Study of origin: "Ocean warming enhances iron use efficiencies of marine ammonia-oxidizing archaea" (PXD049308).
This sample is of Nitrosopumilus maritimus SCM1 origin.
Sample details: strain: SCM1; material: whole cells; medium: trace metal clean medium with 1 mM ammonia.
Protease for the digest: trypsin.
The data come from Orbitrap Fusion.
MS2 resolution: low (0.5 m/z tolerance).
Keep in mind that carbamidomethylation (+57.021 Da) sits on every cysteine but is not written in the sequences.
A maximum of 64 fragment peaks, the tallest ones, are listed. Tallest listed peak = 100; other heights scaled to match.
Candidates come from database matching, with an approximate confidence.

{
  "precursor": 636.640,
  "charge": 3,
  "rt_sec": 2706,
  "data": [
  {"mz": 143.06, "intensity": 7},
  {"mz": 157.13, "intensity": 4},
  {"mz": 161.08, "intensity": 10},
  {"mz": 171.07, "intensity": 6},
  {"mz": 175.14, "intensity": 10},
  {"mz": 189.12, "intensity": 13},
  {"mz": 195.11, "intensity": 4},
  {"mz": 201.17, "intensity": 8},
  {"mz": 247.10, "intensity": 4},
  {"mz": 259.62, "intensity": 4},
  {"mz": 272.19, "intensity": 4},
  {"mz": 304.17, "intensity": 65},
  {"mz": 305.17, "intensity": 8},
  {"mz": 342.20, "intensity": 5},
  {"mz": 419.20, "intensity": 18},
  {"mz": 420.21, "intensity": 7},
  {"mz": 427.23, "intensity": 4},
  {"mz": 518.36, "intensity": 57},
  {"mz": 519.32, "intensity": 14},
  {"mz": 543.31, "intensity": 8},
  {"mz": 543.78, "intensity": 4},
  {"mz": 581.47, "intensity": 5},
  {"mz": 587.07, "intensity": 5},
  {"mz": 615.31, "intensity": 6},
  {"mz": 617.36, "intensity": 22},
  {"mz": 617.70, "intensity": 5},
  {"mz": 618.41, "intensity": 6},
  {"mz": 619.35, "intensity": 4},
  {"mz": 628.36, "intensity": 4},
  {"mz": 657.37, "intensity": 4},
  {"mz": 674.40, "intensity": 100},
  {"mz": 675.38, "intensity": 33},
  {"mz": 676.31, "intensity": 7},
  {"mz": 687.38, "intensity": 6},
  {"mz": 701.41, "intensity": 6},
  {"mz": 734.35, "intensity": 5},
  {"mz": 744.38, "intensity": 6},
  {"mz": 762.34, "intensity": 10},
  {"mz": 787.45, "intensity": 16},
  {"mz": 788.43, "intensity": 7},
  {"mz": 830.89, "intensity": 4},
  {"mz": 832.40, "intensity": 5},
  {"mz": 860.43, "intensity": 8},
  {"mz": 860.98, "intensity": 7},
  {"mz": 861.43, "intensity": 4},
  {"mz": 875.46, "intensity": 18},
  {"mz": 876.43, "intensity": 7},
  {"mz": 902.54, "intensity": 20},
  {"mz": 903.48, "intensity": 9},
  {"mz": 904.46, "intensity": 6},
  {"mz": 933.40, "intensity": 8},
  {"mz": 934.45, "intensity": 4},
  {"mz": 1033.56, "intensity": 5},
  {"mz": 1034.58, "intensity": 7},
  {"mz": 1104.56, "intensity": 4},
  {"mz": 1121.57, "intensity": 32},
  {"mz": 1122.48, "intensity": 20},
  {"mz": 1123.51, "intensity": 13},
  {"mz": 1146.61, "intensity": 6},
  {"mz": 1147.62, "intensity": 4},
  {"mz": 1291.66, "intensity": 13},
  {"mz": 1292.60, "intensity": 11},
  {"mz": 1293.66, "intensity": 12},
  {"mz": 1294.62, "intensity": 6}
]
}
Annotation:
y1	175.14
y2	304.17
y3	419.20
y4	518.36
y4^2	259.62
y5	617.36
y6	674.40
y7	787.45
y8	902.54
y9	1033.56
y10	1146.61
y11	1293.66
y15^2	860.43
b2	189.12
b6	615.31
b7	762.34
b8	875.46
b10	1121.57
b12	1291.66
y1-H2O	157.13
y6-NH3	657.37
b2-H2O	171.07
b3-H2O	272.19
a2	161.08
a7	734.35
y3+i	420.21
y4+i	519.32
y6+i	675.38
y7+i	788.43
b8+i	876.43
y8+i	903.48
b10+i	1122.48
y10+i	1147.62
b12+i	1292.60
y11+i	1294.62
Hits:
1. STTMGHFLMDLGVVDER (near certain, 99%)
Molecular formula: C81H130N22O27S2; Share of listed intensity explained: 78%; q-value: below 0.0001; Protein: Elongation factor 1-alpha (tuf, A9A3J8); Species: Nitrosopumilus maritimus; Precursor neutral mass: 1906.898 Da; Order not shown by the fragments: S1-T2, T3-H6